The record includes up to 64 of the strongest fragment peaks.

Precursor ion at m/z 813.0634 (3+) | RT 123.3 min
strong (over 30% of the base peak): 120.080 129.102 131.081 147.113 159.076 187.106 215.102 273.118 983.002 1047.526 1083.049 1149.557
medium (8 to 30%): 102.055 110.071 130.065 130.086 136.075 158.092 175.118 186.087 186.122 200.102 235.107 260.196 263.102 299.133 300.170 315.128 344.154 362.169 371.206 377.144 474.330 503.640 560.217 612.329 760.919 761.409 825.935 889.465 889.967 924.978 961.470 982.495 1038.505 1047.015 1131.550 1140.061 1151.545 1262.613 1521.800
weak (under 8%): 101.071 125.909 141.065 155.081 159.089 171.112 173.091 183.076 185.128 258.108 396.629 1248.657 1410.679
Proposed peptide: unknown

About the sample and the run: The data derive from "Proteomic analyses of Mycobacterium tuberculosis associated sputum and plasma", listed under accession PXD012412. Organisms in this study: Mycobacterium tuberculosis and Homo sapiens. Conditions of this sample: extract: FASP tryptic digest. enzyme=trypsin. The peptide ions were fragmented by HCD; the mass spectrometer was Q Exactive.